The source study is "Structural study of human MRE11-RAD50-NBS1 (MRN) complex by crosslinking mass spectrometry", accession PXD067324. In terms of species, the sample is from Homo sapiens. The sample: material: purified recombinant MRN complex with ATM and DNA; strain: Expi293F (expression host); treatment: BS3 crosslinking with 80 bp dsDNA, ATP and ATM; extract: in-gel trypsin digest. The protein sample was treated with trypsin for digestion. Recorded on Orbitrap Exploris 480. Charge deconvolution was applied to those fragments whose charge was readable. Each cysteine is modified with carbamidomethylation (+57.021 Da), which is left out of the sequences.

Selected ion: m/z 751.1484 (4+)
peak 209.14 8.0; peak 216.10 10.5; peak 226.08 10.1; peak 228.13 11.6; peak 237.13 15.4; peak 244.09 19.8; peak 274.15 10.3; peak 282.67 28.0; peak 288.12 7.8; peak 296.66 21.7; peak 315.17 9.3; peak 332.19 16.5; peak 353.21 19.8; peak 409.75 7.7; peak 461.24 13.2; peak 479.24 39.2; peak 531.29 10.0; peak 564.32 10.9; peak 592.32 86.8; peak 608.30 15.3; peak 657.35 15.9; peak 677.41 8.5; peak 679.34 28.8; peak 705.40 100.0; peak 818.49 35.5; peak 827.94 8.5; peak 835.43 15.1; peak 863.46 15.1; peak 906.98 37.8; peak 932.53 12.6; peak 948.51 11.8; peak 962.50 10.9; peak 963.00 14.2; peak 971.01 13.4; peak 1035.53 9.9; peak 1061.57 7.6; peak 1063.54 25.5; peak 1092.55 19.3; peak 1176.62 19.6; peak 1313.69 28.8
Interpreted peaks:
332.19,y3 +QGK
461.24,y4 +E
608.30,y5 +F
679.34,y6 +A
835.43,y8 +GV
948.51,y9 +L
1063.54,y10 +D
1176.62,y11 +I
1313.69,y12 +H
657.35,y12(2+)
827.94,y15(2+) +ELV
863.46,y16(2+) +A
906.98,y17(2+) +S
971.01,y18(2+) +Q
1035.53,y19(2+) +E
1092.55,y20(2+) +N
237.13,b2 +HV
479.24,b4 +QN
592.32,b5 +I
296.66,b5(2+)
705.40,b6 +L
353.21,b6(2+)
818.49,b7 +I
409.75,b7(2+)
932.53,b8 +N
1061.57,b9 +E
531.29,b9(2+)
315.17,y3-NH3
962.50,y18-NH3(2+)
209.14,a2
564.32,a5
677.41,a6
216.10,internal-QS
226.08,internal-NE-H2O
228.13,internal-VQ
244.09,internal-NE
288.12,internal-SAE
963.00,y18-NH3(2+) 13C
Peptide: HVQNILINEQSAELVHIDLGVAFEQGK
ID confidence: very high
Modified residues: none | Molecular formula: C133H213N37O42 | Calculated mass: 3000.5669 Da | Error: -0.8 ppm | Species: Homo sapiens | Order not shown by the fragments: H1-V2, Q3-N4, E13-V15, G20-V21, Q25-K27